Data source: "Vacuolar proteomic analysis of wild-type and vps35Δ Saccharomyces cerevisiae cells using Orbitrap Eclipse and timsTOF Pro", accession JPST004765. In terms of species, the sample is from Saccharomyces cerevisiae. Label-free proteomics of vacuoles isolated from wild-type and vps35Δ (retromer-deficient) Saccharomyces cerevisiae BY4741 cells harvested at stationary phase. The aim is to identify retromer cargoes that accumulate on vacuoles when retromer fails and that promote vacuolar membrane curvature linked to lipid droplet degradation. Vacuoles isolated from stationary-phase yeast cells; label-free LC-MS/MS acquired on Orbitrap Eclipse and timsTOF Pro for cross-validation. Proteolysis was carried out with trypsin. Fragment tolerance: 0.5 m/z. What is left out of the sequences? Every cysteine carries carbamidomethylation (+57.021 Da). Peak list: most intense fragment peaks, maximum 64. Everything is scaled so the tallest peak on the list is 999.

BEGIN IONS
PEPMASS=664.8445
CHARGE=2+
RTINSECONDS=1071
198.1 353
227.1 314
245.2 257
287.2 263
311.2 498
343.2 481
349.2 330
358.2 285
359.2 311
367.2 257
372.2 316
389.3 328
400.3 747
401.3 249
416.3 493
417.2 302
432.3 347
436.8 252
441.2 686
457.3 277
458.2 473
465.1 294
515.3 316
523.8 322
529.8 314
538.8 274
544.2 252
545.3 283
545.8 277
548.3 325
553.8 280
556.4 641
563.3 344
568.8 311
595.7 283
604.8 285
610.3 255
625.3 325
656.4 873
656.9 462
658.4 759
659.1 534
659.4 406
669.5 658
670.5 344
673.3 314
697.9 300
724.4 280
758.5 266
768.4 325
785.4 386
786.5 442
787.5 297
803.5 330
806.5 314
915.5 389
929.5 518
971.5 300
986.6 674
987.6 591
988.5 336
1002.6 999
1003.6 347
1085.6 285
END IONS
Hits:
1. WGVDSDLGVGPVK - almost certain
Mods: none | Mass error: -2.1 ppm | Matched intensity: 21% | Cleavages seen: 7 of 12 | Protein match: Rho-GTPase-activating protein LRG1 (LRG1, P35688) | Stretches of unproven order: W1-G2, G8-V9, G10-K13
Ions assigned: y4 400.3, y6 556.4, y7 669.5, y10 986.6, y11 1085.6, b4 458.2, b5 545.3, b9 929.5, y3 or b3 343.2, y4 M+1 401.3, y7 M+1 670.5